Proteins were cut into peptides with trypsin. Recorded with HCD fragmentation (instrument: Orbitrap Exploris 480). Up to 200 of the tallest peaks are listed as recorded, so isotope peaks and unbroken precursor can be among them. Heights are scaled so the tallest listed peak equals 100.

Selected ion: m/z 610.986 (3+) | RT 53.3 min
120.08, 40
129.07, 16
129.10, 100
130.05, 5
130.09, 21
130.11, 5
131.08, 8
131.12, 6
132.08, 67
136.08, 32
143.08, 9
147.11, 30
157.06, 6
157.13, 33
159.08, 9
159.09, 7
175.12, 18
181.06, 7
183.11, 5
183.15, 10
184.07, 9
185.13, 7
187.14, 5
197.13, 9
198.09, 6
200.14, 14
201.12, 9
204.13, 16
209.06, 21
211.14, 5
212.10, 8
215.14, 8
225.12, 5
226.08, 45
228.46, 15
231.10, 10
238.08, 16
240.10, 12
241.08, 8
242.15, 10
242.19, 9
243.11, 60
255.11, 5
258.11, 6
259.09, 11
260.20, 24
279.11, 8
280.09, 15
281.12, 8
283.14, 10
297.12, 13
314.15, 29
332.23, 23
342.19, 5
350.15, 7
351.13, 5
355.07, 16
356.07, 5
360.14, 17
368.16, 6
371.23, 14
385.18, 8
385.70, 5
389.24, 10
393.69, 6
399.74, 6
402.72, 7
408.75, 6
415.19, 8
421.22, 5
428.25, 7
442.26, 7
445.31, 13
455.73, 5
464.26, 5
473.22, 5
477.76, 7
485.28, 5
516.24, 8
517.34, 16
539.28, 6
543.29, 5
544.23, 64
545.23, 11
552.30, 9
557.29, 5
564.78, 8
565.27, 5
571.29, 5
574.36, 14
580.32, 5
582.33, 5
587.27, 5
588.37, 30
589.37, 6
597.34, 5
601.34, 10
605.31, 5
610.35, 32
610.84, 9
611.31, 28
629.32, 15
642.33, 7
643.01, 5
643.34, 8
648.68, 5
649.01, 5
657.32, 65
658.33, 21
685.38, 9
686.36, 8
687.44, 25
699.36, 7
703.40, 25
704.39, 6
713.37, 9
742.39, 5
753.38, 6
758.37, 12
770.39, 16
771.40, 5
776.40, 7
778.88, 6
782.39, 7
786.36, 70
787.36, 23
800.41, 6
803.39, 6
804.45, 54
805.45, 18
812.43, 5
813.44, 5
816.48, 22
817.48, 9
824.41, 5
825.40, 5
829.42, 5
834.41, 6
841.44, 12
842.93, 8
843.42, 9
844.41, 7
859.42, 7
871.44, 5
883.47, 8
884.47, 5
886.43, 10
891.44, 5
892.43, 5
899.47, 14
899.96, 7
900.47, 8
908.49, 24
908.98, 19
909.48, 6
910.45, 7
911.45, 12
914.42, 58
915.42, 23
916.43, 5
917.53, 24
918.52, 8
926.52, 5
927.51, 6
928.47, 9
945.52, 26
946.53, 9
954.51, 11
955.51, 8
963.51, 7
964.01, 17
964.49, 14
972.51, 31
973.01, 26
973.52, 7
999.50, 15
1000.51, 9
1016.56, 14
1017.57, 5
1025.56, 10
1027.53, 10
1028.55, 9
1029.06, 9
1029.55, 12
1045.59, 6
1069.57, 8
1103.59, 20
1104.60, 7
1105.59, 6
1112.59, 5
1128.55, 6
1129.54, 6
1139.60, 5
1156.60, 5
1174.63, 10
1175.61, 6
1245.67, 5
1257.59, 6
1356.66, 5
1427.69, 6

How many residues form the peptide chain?
Number of residues: 15.

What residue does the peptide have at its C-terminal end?
The residue is lysine (K).

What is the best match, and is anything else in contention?
  REEEIEQLTEELKGK (0.99)

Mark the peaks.
- 129.10: y1-H2O
- 130.09: y1-NH3
- 130.11: y1-H2O iso1
- 147.11: y1
- 204.13: y2
- 332.23: y3
- 360.14: int. TEE
- 371.23: int. ELK
- 393.69: b6²⁺
- 402.72: y7²⁺
- 415.19: b3
- 428.25: int. ELKG
- 445.31: y4
- 516.24: a4
- 544.23: b4
- 545.23: b4 iso1
- 564.78: b9²⁺
- 574.36: y5
- 605.31: prec-NH3³⁺
- 629.32: a5
- 657.32: b5
- 658.33: b5 iso1
- 685.38: y6-H2O
- 703.40: y6
- 704.39: y6 iso1
- 758.37: a6
- 786.36: b6
- 787.36: b6 iso1
- 804.45: y7
- 805.45: y7 iso1
- 834.41: b14-NH3²⁺
- 842.93: b14²⁺
- 843.42: b14²⁺ iso1
- 886.43: a7
- 914.42: b7
- 915.42: b7 iso1
- 916.43: b7 iso2
- 917.53: y8
- 1045.59: y9
- 1128.55: b9
- 1174.63: y10
- 1257.59: b10
Further peaks fit a co-eluting peptide: NQAAIQGRPPYAASAEEVAKELK [z=4] - b2 243.11, y2 260.20, b3 314.15, b4 385.18, y3 389.24, y4 517.34, y5 588.37, y6 687.44, y7 816.48, y8 945.52, y9 1016.56, y10 1103.59, y12 1245.67